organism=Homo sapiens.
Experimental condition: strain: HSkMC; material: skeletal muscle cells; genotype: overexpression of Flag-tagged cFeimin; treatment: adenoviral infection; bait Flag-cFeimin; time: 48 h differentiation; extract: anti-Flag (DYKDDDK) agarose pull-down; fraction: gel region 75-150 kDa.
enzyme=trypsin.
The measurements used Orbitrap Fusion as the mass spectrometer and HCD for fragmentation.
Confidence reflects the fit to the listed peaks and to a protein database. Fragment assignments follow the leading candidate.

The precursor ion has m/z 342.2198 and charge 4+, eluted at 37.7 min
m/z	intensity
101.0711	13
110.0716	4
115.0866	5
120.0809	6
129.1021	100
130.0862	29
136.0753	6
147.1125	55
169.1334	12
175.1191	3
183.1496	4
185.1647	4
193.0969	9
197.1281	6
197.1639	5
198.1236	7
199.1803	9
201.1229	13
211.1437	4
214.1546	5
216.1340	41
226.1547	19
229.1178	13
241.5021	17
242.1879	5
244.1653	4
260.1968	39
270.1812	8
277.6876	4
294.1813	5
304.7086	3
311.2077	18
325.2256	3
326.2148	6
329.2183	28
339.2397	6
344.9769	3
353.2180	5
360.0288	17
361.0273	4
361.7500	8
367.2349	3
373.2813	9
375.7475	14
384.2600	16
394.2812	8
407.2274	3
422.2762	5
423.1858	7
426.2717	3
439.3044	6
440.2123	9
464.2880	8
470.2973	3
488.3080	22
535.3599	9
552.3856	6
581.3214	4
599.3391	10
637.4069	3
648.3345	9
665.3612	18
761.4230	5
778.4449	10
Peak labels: 147.1125 = y1 | 260.1968 = y2 | 373.2813 = y3 | 488.3080 = y4 | 216.1340 = b2 | 329.2183 = b3 | 426.2717 = b4 | 277.6876 = b5++ | 326.2148 = b6++ | 375.7475 = b7++ | 129.1021 = y1-H2O | 130.0862 = y1-NH3 | 242.1879 = y2-H2O | 470.2973 = y4-H2O | 599.3391 = y5-NH3 | 198.1236 = b2-H2O | 311.2077 = b3-H2O | 367.2349 = b7-NH3++ | 325.2256 = internal KPV | 339.2397 = internal KLP | 422.2762 = internal PKPV | 440.2123 = internal PVQD | 665.3612 = internal PKPVQD | 101.0711 = Q immonium
Proposed sequence: SKLPKPVQDLIK
Certainty: 99%
Formula: C63H112N16O17 | Calculated mass: 1364.8391 Da | Explained intensity: 60% | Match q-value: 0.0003 | Neutral mass: 1364.850 Da | Order taken from the database: S1-K2